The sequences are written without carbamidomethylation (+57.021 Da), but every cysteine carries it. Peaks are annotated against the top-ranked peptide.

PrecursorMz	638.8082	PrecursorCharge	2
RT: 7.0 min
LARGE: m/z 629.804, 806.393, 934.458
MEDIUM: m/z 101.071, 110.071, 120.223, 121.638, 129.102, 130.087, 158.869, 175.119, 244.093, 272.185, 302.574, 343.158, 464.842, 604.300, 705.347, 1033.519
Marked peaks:
| m/z | ion |
|---|---|
| 806.393 | y(7) |
| 934.458 | y(8) |
| 629.804 | prec-H2O++ |
| 604.300 | y(5) |
| 101.071 | a(1) |
| 1033.519 | y(9) |
| 705.347 | y(6) |
| 244.093 | b(2) |
| 343.158 | b(3) |
| 175.119 | y(1) |
Match: QDVQTTTQAER
Est. probability: 99%
PTMs: none | Monoisotopic mass: 1275.6055 Da | Precursor error: -2.9 ppm | Explained intensity: 64% | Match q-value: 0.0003 | Taxon: Aspergillus brasiliensis | Stretches of unproven order: Q1-D2, T7-E10

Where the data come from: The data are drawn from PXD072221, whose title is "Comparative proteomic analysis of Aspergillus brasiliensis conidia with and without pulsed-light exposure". Species sampled: Aspergillus brasiliensis CBS 101740. Sample details: strain: CBS 101740; material: conidia; treatment: pulsed light; dose: 1.24 J/cm2. Proteins were digested with trypsin. Measurements were performed with Q Exactive HF as the instrument.